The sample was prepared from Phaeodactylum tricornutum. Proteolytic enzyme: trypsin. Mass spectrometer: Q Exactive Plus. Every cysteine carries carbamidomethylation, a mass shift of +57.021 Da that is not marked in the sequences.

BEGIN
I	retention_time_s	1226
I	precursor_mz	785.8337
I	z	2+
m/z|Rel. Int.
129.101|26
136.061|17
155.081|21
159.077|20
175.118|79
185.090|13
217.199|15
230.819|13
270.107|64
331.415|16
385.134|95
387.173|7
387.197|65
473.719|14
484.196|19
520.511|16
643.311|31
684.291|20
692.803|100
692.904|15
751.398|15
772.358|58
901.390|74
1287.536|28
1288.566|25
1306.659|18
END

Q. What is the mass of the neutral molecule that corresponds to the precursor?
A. The neutral mass is 1569.653 Da, from (m/z − 1.00728) × 2.

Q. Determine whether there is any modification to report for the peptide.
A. Nope.

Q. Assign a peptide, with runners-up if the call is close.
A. ADPGDDVEEQQPDR, very strong, 99%

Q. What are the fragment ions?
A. 175.12: y1; 387.20: y3; 643.31: y5; 772.36: y6; 901.39: y7; 1287.54: y11; 692.80: y12^2; 684.29: y12-NH3^2; 159.08: a2; 155.08: PG internal; 270.11: DPG internal; 385.13: DPGD internal

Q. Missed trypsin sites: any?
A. No missed sites.

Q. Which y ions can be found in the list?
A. y1, y3, y5, y6, y7, y11 and y12.

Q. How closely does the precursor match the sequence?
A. The deviation from the calculated m/z of 785.8344 is -0.9 ppm.

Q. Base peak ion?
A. It is y12^2 at m/z 692.803: the last 12 residues (PGDDVEEQQPDR), charge 2+.